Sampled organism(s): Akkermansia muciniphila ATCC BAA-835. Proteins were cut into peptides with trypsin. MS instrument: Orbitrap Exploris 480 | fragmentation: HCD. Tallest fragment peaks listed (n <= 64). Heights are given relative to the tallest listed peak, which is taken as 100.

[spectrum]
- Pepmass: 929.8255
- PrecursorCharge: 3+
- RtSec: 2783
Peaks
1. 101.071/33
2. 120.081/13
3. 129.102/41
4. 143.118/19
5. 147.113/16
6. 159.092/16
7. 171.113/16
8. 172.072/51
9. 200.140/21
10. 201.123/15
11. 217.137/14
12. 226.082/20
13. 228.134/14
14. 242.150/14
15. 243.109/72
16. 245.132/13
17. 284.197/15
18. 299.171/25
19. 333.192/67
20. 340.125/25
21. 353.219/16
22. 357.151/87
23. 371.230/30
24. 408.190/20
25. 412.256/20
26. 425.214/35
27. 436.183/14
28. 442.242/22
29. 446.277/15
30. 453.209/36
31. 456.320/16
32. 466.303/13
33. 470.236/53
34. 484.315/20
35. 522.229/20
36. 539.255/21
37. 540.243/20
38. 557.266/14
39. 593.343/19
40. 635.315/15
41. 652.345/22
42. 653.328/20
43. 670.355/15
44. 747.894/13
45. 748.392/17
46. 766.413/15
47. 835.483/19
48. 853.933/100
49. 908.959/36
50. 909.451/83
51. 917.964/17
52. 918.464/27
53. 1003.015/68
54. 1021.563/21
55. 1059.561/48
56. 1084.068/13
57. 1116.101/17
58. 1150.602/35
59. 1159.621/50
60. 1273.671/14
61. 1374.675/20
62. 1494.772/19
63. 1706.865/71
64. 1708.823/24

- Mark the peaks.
  y1+ 147.113, y2+ 333.192, y3+ 446.277, y4+ 593.343, y6+ 835.483, y7+ 1021.563, y8+ 1150.602, y12+ 1494.772, y12++ 747.894, y14+ 1706.865, y14++ 853.933, y15++ 917.964, y17++ 1003.015, y18++ 1059.561, y19++ 1116.101, y20++ 1159.621, b2+ 172.072, b3+ 243.109, b4+ 357.151, b5+ 470.236, b6+ 557.266, b7+ 670.355, y1-H2O+ 129.102, y15-H2O++ 908.959, y15-NH3++ 909.451, b3-NH3+ 226.082, b4-NH3+ 340.125, b5-NH3+ 453.209, b6-H2O+ 539.255, b6-NH3+ 540.243, b7-H2O+ 652.345, b7-NH3+ 653.328, b8-NH3+ 766.413, a5+ 442.242, int(LG-CO) 143.118, int(LG) 171.113, int(NI-CO) 200.140, int(IS) 201.123, int(NI) 228.134, int(IQ) 242.150, int(LLG) 284.197, int(ANI) 299.171, int(SLLG) 371.230, int(LGIQ) 412.256, immonium Q 101.071, immonium F 120.081, immonium W 159.092, y12++ M+1 748.392, y15++ M+1 918.464

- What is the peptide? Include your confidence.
  NGANISLLGIQPDGSSIEWNKFIWK
Match confidence: confident, 99%
Other possibilities: none found

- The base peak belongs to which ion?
  m/z 853.933 is due to y14++, that is, the last 14 residues (PDGSSIEWNKFIWK), charge 2+.

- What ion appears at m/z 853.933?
  m/z: 853.933 | Ion: y14++ | Description: the last 14 residues (PDGSSIEWNKFIWK), charge 2+

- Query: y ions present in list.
  y1, y2, y3, y4, y6, y7, y8, y12, y14, y15, y17, y18, y19 and y20.

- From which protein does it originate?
  L-threonine 3-dehydrogenase (tdh, B2UMC7), residues 258 to 282.